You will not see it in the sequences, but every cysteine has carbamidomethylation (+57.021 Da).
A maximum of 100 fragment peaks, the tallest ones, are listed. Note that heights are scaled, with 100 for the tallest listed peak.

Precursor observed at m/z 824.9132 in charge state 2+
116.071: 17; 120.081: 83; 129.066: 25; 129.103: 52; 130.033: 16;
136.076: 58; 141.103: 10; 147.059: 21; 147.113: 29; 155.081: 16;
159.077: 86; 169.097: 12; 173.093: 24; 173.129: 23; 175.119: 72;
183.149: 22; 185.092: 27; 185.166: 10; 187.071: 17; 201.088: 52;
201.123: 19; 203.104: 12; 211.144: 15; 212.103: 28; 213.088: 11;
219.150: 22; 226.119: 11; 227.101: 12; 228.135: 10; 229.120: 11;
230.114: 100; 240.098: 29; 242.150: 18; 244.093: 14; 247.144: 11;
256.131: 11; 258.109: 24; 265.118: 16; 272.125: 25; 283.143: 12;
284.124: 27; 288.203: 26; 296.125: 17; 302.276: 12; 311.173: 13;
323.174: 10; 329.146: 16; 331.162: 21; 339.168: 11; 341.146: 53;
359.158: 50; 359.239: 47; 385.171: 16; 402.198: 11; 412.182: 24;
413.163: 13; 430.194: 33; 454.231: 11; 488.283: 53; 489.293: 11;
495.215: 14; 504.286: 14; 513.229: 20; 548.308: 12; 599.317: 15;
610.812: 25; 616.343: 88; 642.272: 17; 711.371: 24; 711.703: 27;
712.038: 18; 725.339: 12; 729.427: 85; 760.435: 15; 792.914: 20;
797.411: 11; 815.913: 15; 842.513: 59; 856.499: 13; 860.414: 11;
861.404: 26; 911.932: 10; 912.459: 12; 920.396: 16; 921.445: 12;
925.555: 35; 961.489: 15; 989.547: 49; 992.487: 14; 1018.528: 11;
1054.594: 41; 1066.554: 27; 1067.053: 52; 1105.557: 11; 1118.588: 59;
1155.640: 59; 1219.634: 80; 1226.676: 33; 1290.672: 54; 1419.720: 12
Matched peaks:
175.119	y1+
288.203	y2+
359.239	y3+
488.283	y4+
616.343	y5+
729.427	y6+
842.513	y7+
989.547	y8+
1118.588	y9+
1219.634	y10+
1290.672	y11+
1419.720	y12+
159.077	b2+
230.114	b3+
359.158	b4+
430.194	b5+
920.396	b9+
599.317	y5-NH3+
1054.594	y9-CH4SO+
1155.640	y10-CH4SO+
1226.676	y11-CH4SO+
212.103	b3-H2O+
341.146	b4-H2O+
412.182	b5-H2O+
513.229	b6-H2O+
642.272	b7-H2O+
331.162	a4+
402.198	a5+
792.914	precursor-CH4SO++
815.913	precursor-H2O++
129.066	internal GA
155.081	internal AT-H2O
173.093	internal AT
201.088	internal AE
240.098	internal QE-H2O
242.150	internal LQ
258.109	internal QE
272.125	internal AEA
329.146	internal QEA
Match: TGAEATEM(+15.99)LLQEALR (confidence 99%)
Molecular formula: C68H117N19O26S
Monoisotopic mass: 1647.8138 Da
Bond coverage: 13 of 14
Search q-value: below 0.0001
Species: Ectocarpus siliculosus
Precursor neutral mass: 1647.812 Da

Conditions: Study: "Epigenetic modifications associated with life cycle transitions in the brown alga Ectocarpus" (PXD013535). organism=Ectocarpus siliculosus. Experimental condition: strain: Ec32; material: histones from isolated nuclei; extract: acid-extracted histones, SDS-PAGE gel band, protease digest. The digest was prepared with trypsin. These are HCD spectra acquired on Q Exactive HF-X.